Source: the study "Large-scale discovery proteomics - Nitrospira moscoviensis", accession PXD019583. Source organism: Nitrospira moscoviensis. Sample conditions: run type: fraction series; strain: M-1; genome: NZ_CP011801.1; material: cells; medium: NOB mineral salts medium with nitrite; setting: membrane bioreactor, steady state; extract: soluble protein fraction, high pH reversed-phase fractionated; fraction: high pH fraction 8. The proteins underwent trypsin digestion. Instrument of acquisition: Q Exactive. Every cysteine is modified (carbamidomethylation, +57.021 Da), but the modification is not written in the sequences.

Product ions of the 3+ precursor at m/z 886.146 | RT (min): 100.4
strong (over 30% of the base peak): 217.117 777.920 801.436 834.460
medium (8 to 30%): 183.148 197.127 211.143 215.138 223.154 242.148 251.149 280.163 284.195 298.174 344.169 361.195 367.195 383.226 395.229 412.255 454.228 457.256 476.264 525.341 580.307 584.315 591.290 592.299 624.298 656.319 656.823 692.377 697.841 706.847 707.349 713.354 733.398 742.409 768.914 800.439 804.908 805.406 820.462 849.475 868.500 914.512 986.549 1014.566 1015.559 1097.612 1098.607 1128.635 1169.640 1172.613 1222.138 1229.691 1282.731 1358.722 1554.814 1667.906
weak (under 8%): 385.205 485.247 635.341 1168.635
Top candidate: HLTEVLGVHWPITAIPSLSSSTLPT - fairly high
Modifications: none | Chemical formula: C122H194N30O36 | Calculated monoisotopic mass: 2655.4272 Da | Explained intensity: 39% | Bonds covered: 10 of 24 | Neutral mass: 2655.416 Da | Order not fixed by the main ion series: H1-L2, T3-V5, L6-V8, I12-T13, P16-L23, P24-T25
Matched peaks: y2 at 217.117 | b2 at 251.149 | b5 at 580.307 | b8 at 849.475 | b9 at 986.549 | b10 at 1172.613 | b11^2 at 635.341 | b13^2 at 742.409 | b14 at 1554.814 | b14^2 at 777.920 | b15 at 1667.906 | b15^2 at 834.460 | b13-H2O^2 at 733.398 | b14-H2O^2 at 768.914 | a2 at 223.154 | internal IPS-H2O at 280.163 | internal IPS at 298.174 | internal PITA at 383.226 | internal PSLS at 385.205